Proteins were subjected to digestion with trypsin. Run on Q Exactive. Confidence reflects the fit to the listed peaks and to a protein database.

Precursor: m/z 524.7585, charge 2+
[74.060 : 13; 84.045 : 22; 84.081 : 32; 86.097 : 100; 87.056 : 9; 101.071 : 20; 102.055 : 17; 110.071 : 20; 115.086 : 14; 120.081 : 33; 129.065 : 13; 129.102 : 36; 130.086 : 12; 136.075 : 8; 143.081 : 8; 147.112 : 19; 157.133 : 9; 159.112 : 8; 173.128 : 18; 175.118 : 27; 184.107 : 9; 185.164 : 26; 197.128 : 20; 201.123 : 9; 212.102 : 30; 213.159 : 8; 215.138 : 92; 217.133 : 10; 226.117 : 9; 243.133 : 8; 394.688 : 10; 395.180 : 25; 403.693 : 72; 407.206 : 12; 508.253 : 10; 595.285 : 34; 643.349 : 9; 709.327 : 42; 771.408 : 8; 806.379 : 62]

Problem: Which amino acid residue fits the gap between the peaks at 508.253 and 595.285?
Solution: Gap of 87.032 observed, consistent with residue mass 87.032 for serine (S).

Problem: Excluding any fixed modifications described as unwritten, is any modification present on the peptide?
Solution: No, none to report.

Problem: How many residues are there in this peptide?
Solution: Its length is 9 residues.

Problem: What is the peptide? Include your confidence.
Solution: {"EIPNSTTMR": "secure, 99%"}

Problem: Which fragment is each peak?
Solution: 86.10 = immonium L/I | 215.14 = a2 | 403.69 = y7++ | 806.38 = y7 | 709.33 = y6 | 595.29 = y5 | 212.10 = internal-PN | 175.12 = y1 | 395.18 = y7-NH3++ | 84.05 = immonium E-H2O | 102.06 = a1 | 74.06 = immonium T | 407.21 = y3 | 394.69 = y7-H2O++ | 508.25 = y4 | 184.11 = internal-PN-CO | 87.06 = immonium N | 243.13 = b2

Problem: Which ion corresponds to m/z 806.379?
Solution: The peak at m/z 806.379 is the ion y7, which here means the last 7 residues (PNSTTMR), charge 1+.

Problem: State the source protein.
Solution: Protein FAM111A-like (LOC115594854, A0A671VMC5), residues 315 to 323.

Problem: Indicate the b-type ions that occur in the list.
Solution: b2.